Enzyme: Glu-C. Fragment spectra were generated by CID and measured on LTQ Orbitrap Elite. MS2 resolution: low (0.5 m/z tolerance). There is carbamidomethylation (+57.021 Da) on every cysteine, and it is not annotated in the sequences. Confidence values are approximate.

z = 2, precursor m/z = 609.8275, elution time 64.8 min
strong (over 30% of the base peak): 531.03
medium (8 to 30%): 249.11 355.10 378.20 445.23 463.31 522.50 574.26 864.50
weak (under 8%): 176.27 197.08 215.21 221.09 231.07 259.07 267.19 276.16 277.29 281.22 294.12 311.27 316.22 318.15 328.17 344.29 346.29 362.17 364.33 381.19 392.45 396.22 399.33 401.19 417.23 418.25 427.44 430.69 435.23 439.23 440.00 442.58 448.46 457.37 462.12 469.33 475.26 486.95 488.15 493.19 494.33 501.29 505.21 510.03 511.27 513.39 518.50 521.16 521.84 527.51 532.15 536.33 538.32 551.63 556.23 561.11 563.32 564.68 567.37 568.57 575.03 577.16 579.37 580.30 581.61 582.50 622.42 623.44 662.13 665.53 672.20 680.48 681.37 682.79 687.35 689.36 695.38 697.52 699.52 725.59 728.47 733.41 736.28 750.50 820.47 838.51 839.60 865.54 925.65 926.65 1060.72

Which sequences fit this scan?
ASPVNQKLSQF
Conf.: high, 99%

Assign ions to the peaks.
  531.03 y9^2
  463.31 b9^2
  574.26 y10^2
  864.50 y7
  355.10 b4
  865.54 y7 isotope
  838.51 b8
  276.16 y2-H2O
  622.42 y5
  750.50 y6
  1060.72 y9
  580.30 b6-NH3
  725.59 b7
  839.60 b8 isotope
  623.44 y5 isotope